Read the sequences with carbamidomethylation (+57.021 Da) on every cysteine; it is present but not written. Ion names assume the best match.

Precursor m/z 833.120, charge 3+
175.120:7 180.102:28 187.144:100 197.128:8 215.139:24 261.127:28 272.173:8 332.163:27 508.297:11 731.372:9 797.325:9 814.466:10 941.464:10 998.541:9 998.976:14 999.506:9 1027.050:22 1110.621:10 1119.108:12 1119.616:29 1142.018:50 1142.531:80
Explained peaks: [(814.466, "y7"), (1027.050, "y18^2"), (1119.108, "y20^2"), (261.127, "b2"), (332.163, "b3"), (1110.621, "b10"), (998.541, "b18^2"), (197.128, "b2-CH4SO"), (1119.616, "y20^2 13C")]
Assignment: LM[Oxidation]ALGPIRLEQDQTTAQLQVQK
Estimated confidence: 90%
Monoisotopic mass: 2496.3370 Da
Matched intensity: 30%
Cleavages seen: 6 of 21
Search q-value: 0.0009
Observed mass: 2496.338 Da

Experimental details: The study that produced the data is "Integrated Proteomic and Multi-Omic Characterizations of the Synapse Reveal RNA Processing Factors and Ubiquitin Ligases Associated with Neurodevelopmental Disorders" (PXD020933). Organisms in this study: Homo sapiens and Mus musculus. The sample: material: fetal cortex; time: third trimester; extract: postsynaptic density fraction. Protease used: trypsin. Run on Q Exactive, fragmented with HCD.